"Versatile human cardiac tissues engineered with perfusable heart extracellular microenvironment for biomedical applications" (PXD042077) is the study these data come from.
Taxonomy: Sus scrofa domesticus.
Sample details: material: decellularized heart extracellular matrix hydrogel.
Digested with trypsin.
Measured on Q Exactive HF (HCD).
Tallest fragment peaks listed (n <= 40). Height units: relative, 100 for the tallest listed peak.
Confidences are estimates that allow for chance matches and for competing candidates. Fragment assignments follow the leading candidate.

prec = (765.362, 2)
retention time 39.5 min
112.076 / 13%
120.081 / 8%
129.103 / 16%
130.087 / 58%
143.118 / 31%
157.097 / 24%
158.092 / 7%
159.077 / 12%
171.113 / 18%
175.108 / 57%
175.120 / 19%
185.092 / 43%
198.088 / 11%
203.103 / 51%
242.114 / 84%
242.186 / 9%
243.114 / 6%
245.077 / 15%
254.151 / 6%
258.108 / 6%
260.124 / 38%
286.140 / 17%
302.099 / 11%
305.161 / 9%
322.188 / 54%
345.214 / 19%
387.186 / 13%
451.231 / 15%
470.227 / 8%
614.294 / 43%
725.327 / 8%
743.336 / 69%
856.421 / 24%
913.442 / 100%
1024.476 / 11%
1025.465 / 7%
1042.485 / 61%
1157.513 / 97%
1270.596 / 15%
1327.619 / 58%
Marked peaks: 175.120 y1, 322.188 y2, 451.231 y3, 614.294 y4, 743.336 y5, 856.421 y6, 913.442 y7, 1042.485 y8, 1157.513 y9, 1270.596 y10, 1327.619 y11, 203.103 b2, 260.124 b3, 158.092 y1-NH3, 305.161 y2-NH3, 725.327 y5-H2O, 1024.476 y8-H2O, 1025.465 y8-NH3, 185.092 b2-H2O, 242.114 b3-H2O, 470.227 b5-H2O, 175.108 a2, 143.118 internal GL-CO, 159.077 internal TG, 171.113 internal GL, 245.077 internal DE, 286.140 internal GLD, 302.099 internal DEG, 387.186 internal TGLD, 120.081 immonium F
Peptide call: TTGLDEGIEYEFR (99%)
Modifications: none
Chemical formula: C67H100N16O25
Monoisotopic mass: 1528.7046 Da
Explained intensity: 86%
Order not fixed by the main ion series: none